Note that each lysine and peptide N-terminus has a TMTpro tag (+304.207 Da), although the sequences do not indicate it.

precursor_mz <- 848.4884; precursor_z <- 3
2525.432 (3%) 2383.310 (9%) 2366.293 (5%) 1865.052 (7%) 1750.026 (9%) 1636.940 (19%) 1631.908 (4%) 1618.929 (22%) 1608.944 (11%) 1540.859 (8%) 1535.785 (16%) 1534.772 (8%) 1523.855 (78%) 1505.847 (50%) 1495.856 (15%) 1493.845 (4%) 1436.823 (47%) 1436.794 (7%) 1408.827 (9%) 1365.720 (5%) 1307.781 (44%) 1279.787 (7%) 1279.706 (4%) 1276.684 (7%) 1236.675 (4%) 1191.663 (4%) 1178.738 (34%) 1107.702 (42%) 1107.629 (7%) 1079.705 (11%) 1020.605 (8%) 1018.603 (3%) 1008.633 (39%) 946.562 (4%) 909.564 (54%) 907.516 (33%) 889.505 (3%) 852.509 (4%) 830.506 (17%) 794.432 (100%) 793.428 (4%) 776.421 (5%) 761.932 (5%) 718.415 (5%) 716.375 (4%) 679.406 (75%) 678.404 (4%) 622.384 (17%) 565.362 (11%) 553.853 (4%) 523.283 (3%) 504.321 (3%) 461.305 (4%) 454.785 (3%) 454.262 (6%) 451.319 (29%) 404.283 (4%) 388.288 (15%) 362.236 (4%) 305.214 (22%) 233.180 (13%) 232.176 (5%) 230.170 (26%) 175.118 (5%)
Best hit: GKDVVAQ[+0.9840]ESLLDGGNK - 0.99
Modifications: deamidation on Q7
Calculated monoisotopic mass: 2542.4424 Da
Share of listed intensity explained: 80%
Backbone bonds with an ion: 14 of 15
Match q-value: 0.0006
Neutral mass: 2542.443 Da
Residues whose order the peaks leave open: K2-D3
Explained peaks:
intact tag 305.214
b1 362.236
y1 451.319
y6++ 454.262
y2 565.362
y3 622.384
y4 679.406
y5-H2O 776.421
y5 794.432
y6-H2O 889.505
y6 907.516
b3 909.564
b4 1008.633
y7 1020.605
a5 1079.705
y8 1107.629
b5 1107.702
b6 1178.738
y9 1236.675
a7 1279.787
b7 1307.781
y10 1365.720
a8 1408.827
b8 1436.823
a9 1495.856
b9-H2O 1505.847
b9 1523.855
a10 1608.944
b10-H2O 1618.929
b10 1636.940
b11 1750.026
b12 1865.052

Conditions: The sample analysed here came from Mus musculus. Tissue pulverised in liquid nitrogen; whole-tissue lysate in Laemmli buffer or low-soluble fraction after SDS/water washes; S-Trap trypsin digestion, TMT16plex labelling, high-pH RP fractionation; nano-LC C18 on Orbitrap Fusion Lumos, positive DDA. Sample conditions: strain: C57BL/6J; genotype: wild type; mixed in run: ages 6, 15, 24 and 30 months. Enzymatic digestion was performed using trypsin. Tandem mass spectra were obtained on Orbitrap Fusion Lumos.